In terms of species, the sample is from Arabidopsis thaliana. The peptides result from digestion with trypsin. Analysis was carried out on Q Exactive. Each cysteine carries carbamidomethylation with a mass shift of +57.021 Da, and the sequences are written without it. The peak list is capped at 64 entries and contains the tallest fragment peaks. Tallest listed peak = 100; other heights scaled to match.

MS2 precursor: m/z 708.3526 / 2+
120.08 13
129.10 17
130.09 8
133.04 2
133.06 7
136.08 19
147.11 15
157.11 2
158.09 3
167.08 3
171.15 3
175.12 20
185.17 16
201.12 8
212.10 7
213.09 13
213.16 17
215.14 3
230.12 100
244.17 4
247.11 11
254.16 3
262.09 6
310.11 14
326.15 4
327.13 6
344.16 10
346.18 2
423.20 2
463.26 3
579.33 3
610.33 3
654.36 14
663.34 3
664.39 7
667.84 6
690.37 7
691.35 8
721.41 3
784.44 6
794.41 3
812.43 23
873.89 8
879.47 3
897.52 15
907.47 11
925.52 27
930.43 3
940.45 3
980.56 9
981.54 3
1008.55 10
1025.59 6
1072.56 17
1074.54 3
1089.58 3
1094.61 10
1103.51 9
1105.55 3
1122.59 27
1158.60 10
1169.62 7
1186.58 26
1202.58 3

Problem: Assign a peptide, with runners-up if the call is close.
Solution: RPITADSALM(ox)NPN (very high, 99%)

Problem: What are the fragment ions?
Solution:
133.06 y1 +N
230.12 y2 +P
344.16 y3 +N
254.16 b2 +RP
654.36 b6
812.43 b8 +SA
925.52 b9 +L
463.26 b9 2+
1072.56 b10 +M(ox)
1186.58 b11 +N
212.10 y2-H2O
213.09 y2-NH3
326.15 y3-H2O
327.13 y3-NH3
794.41 b8-H2O
1008.55 b10-CH4SO
1122.59 b11-CH4SO
784.44 a8
897.52 a9
1158.60 a11